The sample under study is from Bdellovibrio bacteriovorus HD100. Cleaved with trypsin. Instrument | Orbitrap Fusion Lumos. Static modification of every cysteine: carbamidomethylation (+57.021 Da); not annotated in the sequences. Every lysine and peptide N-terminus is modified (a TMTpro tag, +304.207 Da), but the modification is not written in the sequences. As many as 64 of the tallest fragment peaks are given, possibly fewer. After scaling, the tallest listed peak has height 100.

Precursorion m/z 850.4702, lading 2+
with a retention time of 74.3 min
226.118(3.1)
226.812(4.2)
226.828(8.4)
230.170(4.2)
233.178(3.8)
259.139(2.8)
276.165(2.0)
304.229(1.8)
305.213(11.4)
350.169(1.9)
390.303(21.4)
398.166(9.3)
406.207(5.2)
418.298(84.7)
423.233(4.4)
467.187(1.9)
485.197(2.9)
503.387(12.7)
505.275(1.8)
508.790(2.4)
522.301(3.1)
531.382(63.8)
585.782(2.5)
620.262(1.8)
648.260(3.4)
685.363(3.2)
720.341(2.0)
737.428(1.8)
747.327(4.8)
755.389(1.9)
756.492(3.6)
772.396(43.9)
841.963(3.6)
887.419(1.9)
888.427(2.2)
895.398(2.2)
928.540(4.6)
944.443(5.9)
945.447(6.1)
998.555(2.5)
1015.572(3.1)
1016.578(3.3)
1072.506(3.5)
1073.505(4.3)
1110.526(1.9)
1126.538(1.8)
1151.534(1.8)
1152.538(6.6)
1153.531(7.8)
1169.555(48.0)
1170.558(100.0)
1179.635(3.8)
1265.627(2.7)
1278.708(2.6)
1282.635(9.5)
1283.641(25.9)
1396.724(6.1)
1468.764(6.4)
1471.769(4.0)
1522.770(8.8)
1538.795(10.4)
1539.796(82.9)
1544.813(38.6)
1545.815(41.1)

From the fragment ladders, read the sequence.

Charge 2+ and m/z 850.4702 put the neutral mass of the precursor at 1698.926 Da.

Series: y; read from: C-terminus; start: water plus a proton (19.018):
y2 276.165: +257.147 = a gap that could be R + T
y3 423.233: +147.068 = F
y4 522.301: +99.068 = V
y5 685.363: +163.062 = Y
y6 772.396: +87.033 = S
y7 887.419: +115.023 = D
y8 944.443: +57.024 = G
y9 1072.506: +128.063 = Q
y10 1169.555: +97.049 = P
y11 1282.635: +113.080 = L/I
Whole peptide (MH+) minus the last y ion: 417.30 = L/I with the terminal +304.21

For the b series, read from the N-terminus and start from a proton (1.007):
b1 418.298: +417.291 = L/I with the terminal +304.21
b2 531.382: +113.084 = L/I
b4 756.492: +225.110 = a gap that could be P + Q
b6 928.540: +172.048 = a gap that could be D + G
b7 1015.572: +87.032 = S

Together the steps give LLPQGDSYVF(257.147 Da), with each open stretch written as its mass. L = Leu or Ile.

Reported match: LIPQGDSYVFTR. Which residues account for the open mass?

257.147 = TR (calculated 257.149)
Total: 1698.927 Da calculated, 1698.926 Da from the precursor.

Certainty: 99%
Assignments:
int PQ: 226.118
y2-NH3: 259.139
y2: 276.165
cleaved tag: 305.213
int SYV: 350.169
a1: 390.303
int PQGD: 398.166
y3-NH3: 406.207
b1: 418.298
y3: 423.233
int PQGDS: 485.197
a2: 503.387
y4-NH3: 505.275
y4: 522.301
b2: 531.382
int PQGDSY: 648.260
y5: 685.363
b4: 756.492
y6: 772.396
precursor-NH3++: 841.963
y7: 887.419
y7 isotope: 888.427
b6: 928.540
y8: 944.443
y8 isotope: 945.447
b7-NH3: 998.555
b7: 1015.572
b7 isotope: 1016.578
y9: 1072.506
y9 isotope: 1073.505
y10-H2O: 1151.534
y10-NH3: 1152.538
y10-NH3 isotope: 1153.531
y10: 1169.555
y11-NH3: 1265.627
y11: 1282.635